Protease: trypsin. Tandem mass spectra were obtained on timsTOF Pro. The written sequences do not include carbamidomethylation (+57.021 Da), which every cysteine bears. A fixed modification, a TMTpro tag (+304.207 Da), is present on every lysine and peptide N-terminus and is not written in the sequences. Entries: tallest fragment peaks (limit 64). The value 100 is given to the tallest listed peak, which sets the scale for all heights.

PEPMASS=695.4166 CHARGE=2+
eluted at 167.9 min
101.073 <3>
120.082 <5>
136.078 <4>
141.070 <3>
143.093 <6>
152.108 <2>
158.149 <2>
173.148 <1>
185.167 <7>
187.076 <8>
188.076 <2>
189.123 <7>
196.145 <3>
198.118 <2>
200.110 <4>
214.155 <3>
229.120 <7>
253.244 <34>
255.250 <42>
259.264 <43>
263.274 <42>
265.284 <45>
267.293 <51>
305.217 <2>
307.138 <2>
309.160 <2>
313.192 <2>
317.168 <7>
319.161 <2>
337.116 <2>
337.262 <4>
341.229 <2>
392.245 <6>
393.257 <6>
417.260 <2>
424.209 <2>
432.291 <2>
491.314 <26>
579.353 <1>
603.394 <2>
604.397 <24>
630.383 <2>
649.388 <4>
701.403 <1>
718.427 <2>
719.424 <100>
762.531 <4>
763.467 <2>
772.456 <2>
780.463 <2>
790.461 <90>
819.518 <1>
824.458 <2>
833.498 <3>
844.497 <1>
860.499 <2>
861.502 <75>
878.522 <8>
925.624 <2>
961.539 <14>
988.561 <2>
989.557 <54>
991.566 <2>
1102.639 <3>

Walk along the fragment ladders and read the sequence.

The precursor at m/z 695.4166 with charge 2+ has a neutral mass of 1388.819 Da.

From the N-terminus, the b series, with one proton (1.007) as its origin:
b1 392.245: +391.238 = S with the terminal +304.21
b2 491.314: +99.069 = V
b3 604.397: +113.083 = L/I
b4 719.424: +115.027 = D
b5 790.461: +71.037 = A
b6 861.502: +71.041 = A
b7 989.557: +128.055 = Q
b8 1102.639: +113.082 = L/I
Delta mass, final b ion to full peptide (MH+ minus water): 269.18 = possibly L/I + R

What the steps support is SVLDAAQL[269.18]; they leave the rest open. Each L may be isoleucine.

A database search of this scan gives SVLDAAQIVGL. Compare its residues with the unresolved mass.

The gap of 269.18 is VGL, calculated 269.174.
Its calculated mass is 1388.820 Da, and the precursor gives 1388.819.

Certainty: almost certain, 99%
Fragment matches: [(189.12, "y2"), (392.25, "b1"), (491.31, "b2"), (604.40, "b3"), (719.42, "b4"), (790.46, "b5"), (861.50, "b6"), (989.56, "b7"), (1102.64, "b8"), (772.46, "b5-H2O"), (833.50, "a6"), (229.12, "internal LD")]